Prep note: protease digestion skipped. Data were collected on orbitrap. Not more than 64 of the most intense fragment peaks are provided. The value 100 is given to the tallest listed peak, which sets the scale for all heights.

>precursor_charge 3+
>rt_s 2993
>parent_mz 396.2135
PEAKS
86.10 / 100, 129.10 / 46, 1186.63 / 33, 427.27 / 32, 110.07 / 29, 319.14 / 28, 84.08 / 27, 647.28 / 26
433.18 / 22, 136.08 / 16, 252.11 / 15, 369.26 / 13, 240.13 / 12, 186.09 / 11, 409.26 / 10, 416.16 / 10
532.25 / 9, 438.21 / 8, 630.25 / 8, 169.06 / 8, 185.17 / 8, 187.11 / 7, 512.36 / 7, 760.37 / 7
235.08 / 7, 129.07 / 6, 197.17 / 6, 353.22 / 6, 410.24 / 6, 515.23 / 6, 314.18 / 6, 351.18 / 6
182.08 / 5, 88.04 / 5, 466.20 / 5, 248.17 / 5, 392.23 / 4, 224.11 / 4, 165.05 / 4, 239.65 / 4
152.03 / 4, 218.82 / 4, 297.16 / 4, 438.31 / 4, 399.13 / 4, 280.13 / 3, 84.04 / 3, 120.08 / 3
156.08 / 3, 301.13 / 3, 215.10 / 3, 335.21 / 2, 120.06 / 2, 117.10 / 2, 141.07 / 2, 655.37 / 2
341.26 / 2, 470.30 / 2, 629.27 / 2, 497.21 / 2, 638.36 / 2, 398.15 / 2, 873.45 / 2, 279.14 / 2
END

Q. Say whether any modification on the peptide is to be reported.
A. No modifications to list.

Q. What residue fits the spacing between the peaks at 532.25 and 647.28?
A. Here the gap is 115.03, a match for aspartate (D) with its residue mass of 115.03.

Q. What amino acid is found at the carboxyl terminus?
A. Tyrosine [Y].

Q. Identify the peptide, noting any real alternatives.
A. GQKLIDVNHY
Est. probability: 99%

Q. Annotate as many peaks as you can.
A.
182.08	y1 +Y
319.14	y2 +H
433.18	y3 +N
532.25	y4 +V
647.28	y5 +D
760.37	y6 +I
873.45	y7 +L
186.09	b2 +GQ
314.18	b3 +K
427.27	b4 +L
301.13	y2-H2O
416.16	y3-NH3
515.23	y4-NH3
629.27	y5-H2O
630.25	y5-NH3
169.06	b2-NH3
297.16	b3-NH3
409.26	b4-H2O
410.24	b4-NH3
638.36	b6-NH3
1186.63	precursor
187.11	internal DV-CO
215.10	internal DV
224.11	internal NH-CO
252.11	internal NH
351.18	internal VNH
466.20	internal DVNH
470.30	internal KLID
84.04	imm. Q-NH3
84.08	imm. K-NH3
86.10	imm. L/I
88.04	imm. D
110.07	imm. H
136.08	imm. Y

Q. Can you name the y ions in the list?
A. y1, y2, y3, y4, y5, y6 and y7.

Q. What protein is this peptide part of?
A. Spectrin alpha chain, non-erythrocytic 1 (SPTAN1, Q13813), residues 635 to 644.